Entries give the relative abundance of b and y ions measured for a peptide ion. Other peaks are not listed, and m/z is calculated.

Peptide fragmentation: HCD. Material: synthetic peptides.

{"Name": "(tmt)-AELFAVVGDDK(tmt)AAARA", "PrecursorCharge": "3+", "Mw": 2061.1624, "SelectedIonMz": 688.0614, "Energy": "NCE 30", "mz_array": [246.156,301.207,317.193,388.230,408.766,430.250,459.267,466.280,523.793,543.334,552.304,601.838,651.372,686.891,690.402,760.425,761.440,802.458,816.525,816.967,837.977,860.508,873.496,881.488,909.014,959.576,1103.601,1131.625,1202.669,1246.652], "intensity_array": [2.0,14.0,4.0,4.0,100.0,21.0,5.0,81.0,7.0,17.0,9.0,11.0,7.0,11.0,23.0,7.0,40.0,4.0,4.0,13.0,4.0,21.0,6.0,9.0,4.0,7.0,6.0,12.0,5.0,12.0], "ann": ["y2","b1","y3","y4","y6 2+","b2","y5","y7 2+","y8 2+","b3","y9 2+","y10 2+","y11 2+","y12 2+","b4","y13 2+","b5","b11 2+","y6","y14 2+","b12 2+","b6","b13 2+","y15 2+","b14 2+","b7","y9","b9","y10","b10"]}

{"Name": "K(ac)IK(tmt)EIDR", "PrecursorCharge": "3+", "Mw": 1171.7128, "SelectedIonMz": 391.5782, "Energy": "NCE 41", "mz_array": [175.119,290.146,321.231,403.230,445.269,501.811,532.273], "intensity_array": [100.0,14.0,2.0,17.0,47.0,15.0,13.0], "ann": ["y1","y2","b3 2+","y3","y5 2+","y6 2+","y4"]}

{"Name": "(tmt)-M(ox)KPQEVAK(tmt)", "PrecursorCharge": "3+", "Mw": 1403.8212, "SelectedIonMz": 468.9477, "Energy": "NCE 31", "mz_array": [253.154,301.680,365.710,376.276,402.245,430.231,447.313,450.771,479.765,505.301,546.381,675.424,803.482,859.455,900.535], "intensity_array": [2.3,4.5,4.5,52.3,4.5,25.0,97.7,40.9,4.5,100.0,50.0,52.3,4.5,4.5,9.1], "ann": ["b2 2+","b3 2+","b4 2+","y1","y5 2+","b5 2+","y2","y6 2+","b6 2+","b2","y3","y4","y5","b5","y6"]}